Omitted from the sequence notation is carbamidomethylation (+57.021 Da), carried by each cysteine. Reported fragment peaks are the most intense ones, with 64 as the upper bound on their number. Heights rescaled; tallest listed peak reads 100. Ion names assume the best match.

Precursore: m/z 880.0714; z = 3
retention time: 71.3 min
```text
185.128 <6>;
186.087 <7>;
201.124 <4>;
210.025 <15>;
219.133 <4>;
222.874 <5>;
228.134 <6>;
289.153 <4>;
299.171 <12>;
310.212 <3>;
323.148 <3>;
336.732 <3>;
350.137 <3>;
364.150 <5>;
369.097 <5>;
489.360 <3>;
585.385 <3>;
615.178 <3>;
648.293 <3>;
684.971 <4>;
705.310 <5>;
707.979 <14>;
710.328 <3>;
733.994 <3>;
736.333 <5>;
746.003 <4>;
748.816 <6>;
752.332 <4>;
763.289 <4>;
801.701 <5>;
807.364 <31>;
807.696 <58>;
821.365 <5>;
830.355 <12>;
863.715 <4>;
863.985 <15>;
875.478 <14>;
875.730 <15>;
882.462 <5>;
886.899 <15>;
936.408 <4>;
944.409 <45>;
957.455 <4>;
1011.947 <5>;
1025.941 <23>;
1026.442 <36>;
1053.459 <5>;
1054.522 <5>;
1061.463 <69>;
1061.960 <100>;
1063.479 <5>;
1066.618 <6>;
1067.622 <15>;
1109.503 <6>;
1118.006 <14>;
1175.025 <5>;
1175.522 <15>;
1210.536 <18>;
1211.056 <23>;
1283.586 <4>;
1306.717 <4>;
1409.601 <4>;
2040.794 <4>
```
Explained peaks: 186.087 -> b2, 201.124 -> y2-H2O, 219.133 -> y2, 299.171 -> AIN internal, 323.148 -> b3, 350.137 -> DYA internal, 705.310 -> b14 2+, 748.816 -> b15 2+, 752.332 -> b8, 830.355 -> b16 2+, 886.899 -> b17 2+, 944.409 -> b18 2+, 1025.941 -> b19 2+, 1026.442 -> b19 2+ isotope, 1061.463 -> b20 2+, 1061.960 -> b20 2+ isotope, 1109.503 -> b21-NH3 2+, 1118.006 -> b21 2+, 1175.025 -> b22 2+, 1175.522 -> b22 2+ isotope, 1210.536 -> b23 2+, 1409.601 -> b14
Best match: ANHGLSGDARDEAN[Deamidated]SYLDYAINALS
Reliability: strong, 85%
Modified residues: deamidation on N14 | Calculated monoisotopic mass: 2637.1943 Da | Explained intensity: 55% | Source protein: C-phycocyanin alpha subunit (cpcA, Q54715) | Protein's organism: Synechocystis sp. | Neutral mass: 2637.192 Da

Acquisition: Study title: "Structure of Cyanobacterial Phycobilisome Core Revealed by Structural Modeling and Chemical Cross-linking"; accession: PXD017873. Taxon: Synechocystis sp. PCC 6803 substr. GT-S. Conditions of this sample: treatment: BS3 chemical cross-linking. The digesting enzyme was trypsin. MS/MS acquired on Q Exactive HF.